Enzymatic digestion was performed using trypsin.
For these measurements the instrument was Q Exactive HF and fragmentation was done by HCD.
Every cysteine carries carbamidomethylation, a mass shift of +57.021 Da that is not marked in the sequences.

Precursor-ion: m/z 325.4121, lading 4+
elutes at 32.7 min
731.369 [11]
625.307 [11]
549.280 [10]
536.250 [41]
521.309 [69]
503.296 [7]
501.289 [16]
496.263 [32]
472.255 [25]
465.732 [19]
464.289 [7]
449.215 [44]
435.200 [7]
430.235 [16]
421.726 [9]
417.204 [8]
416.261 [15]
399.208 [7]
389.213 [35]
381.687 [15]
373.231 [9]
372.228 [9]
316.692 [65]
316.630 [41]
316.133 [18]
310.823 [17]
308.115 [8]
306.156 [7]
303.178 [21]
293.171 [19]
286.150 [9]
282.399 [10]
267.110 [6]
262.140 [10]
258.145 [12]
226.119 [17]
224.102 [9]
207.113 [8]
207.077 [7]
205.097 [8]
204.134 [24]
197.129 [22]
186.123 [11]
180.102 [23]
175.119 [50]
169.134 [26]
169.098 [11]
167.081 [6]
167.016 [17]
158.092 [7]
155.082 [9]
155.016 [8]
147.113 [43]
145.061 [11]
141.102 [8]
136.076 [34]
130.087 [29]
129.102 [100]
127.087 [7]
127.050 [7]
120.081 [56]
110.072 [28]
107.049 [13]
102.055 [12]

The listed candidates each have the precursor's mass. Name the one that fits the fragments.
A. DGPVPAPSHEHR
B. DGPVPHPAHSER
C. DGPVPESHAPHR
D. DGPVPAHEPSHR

Answer: D
Count the b and y ions that match: 5 for A, 4 for B, 4 for C and 8 for D.

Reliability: 99%
Identified fragments: 175.119 (y1), 399.208 (y3), 496.263 (y4), 625.307 (y5), 381.687 (y6 2+), 417.204 (y7 2+), 465.732 (y8 2+), 310.823 (y8 3+), 282.399 (y10 4+), 158.092 (y1-NH3), 145.061 (a2), 102.055 (imm. E), 110.072 (imm. H)